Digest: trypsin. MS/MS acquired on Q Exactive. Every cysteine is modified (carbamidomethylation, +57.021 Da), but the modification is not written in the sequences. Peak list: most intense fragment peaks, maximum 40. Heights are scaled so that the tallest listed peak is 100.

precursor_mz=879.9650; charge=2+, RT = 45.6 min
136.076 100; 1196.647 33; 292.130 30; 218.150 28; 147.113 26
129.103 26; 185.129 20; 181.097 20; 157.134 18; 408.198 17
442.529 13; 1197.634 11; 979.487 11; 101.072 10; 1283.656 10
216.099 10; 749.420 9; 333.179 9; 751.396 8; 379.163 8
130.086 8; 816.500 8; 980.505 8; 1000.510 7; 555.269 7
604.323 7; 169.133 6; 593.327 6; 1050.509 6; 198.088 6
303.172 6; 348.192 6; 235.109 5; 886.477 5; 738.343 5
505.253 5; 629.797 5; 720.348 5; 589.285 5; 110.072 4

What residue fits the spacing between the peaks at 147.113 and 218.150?
Between the peaks lies a gap of 71.037, matching alanine (A), for which the residue mass is 71.037.

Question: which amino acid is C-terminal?
K (lysine).

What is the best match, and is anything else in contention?
IAYQSPVGGHGVFIDAK
Certainty: very strong, 99%
Alternative assignments: none

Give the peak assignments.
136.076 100 [imm Y]; 1196.647 33 [y(12)]; 292.130 30 [internal YQ]; 218.150 28 [y(2)]; 147.113 26 [y(1)]
129.103 26 [y(1)-H2O]; 185.129 20 [b(2)]; 181.097 20 [?]; 157.134 18 [a(2)]; 408.198 17 [?]
442.529 13 [?]; 1197.634 11 [?]; 979.487 11 [?]; 101.072 10 [imm Q]; 1283.656 10 [?]
216.099 10 [internal QS]; 749.420 9 [y(7)]; 333.179 9 [y(3)]; 751.396 8 [?]; 379.163 8 [internal YQS]
130.086 8 [y(1)-NH3]; 816.500 8 [?]; 980.505 8 [?]; 1000.510 7 [?]; 555.269 7 [?]
604.323 7 [?]; 169.133 6 [?]; 593.327 6 [y(5)]; 1050.509 6 [b(11)-NH3]; 198.088 6 [internal QS-H2O]
303.172 6 [?]; 348.192 6 [b(3)]; 235.109 5 [internal AY]; 886.477 5 [y(8)]; 738.343 5 [?]
505.253 5 [internal PVGGHG]; 629.797 5 [?]; 720.348 5 [?]; 589.285 5 [?]; 110.072 4 [imm H]

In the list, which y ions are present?
y1, y2, y3, y5, y7, y8 and y12.

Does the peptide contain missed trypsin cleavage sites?
None.